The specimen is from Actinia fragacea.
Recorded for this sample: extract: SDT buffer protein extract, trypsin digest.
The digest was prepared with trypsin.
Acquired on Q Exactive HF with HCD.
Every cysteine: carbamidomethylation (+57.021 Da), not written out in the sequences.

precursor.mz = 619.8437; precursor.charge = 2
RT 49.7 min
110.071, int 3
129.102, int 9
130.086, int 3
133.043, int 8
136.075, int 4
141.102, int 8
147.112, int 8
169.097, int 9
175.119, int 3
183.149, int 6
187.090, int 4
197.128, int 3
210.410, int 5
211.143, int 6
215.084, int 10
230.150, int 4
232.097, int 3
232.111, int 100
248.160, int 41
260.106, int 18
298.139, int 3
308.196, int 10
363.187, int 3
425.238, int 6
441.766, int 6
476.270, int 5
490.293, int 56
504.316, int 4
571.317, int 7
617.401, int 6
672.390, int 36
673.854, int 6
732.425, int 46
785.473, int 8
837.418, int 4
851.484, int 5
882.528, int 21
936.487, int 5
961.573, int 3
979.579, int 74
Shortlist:
* CVPPLPVIDTK (confidence 0.99)
Calculated monoisotopic mass: 1237.6740 Da
Bonds covered: 8 of 10
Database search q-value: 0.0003
Protein match: Uncharacterized protein LOC116308182 (LOC116308182, A0A6P8J442)
Measured neutral mass: 1237.673 Da
Residues the ladder does not order: C1-V2, P6-V7
Marked peaks: 147.112 [y1], 248.160 [y2], 363.187 [y3], 476.270 [y4], 672.390 [y6], 785.473 [y7], 882.528 [y8], 441.766 [y8²⁺], 979.579 [y9], 490.293 [y9²⁺], 260.106 [b2], 129.102 [y1-H2O], 130.086 [y1-NH3], 230.150 [y2-H2O], 961.573 [y9-H2O], 133.043 [a1], 232.111 [a2], 183.149 [internal PL-CO], 197.128 [internal VP], 211.143 [internal PL], 308.196 [internal PPL], 425.238 [internal PVID], 504.316 [internal PPLPV], 617.401 [internal PPLPVI]